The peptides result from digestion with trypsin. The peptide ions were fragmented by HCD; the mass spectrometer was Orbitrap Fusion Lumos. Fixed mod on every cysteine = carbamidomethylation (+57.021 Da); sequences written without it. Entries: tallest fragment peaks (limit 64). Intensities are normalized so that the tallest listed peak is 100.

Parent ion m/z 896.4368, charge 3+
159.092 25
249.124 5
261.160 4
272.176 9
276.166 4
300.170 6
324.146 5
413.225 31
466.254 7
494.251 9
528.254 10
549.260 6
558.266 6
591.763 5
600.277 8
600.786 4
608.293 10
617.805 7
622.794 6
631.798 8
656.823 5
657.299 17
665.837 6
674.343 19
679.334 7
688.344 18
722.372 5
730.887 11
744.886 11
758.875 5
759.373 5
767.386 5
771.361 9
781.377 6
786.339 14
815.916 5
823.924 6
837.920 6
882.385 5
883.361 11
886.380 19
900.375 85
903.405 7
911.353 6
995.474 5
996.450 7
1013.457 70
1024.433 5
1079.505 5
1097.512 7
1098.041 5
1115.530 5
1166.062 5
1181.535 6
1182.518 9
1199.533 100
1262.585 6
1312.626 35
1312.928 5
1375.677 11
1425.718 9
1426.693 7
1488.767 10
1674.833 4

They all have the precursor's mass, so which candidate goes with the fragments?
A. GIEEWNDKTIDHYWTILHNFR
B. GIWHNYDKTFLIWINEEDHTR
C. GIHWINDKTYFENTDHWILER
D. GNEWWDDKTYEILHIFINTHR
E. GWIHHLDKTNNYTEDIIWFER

B = GIWHNYDKTFLIWINEEDHTR.

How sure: very high
Fragment ions: 159.092 = imm W, 249.124 = TF internal, 261.160 = FL internal, 272.176 = IW-CO internal, 276.166 = y2, 300.170 = IW internal, 324.146 = WH internal, 413.225 = y3, 466.254 = a4, 494.251 = b4, 528.254 = y4, 549.260 = b9-H2O++, 558.266 = b9++, 591.763 = y9-NH3++, 600.277 = y9++, 608.293 = b5, 622.794 = b10-H2O++, 631.798 = b10++, 656.823 = y10++, 657.299 = y5, 679.334 = b11-H2O++, 688.344 = b11++, 744.886 = b12++, 771.361 = b6, 786.339 = y6, 837.920 = b13++, 882.385 = y7-H2O, 883.361 = y7-NH3, 886.380 = b7, 900.375 = y7, 996.450 = b8-H2O, 1013.457 = y8, 1097.512 = y17++, 1115.530 = b9, 1166.062 = y18++, 1181.535 = y9-H2O, 1182.518 = y9-NH3, 1199.533 = y9, 1262.585 = b10, 1312.626 = y10, 1375.677 = b11, 1425.718 = y11, 1488.767 = b12, 1674.833 = b13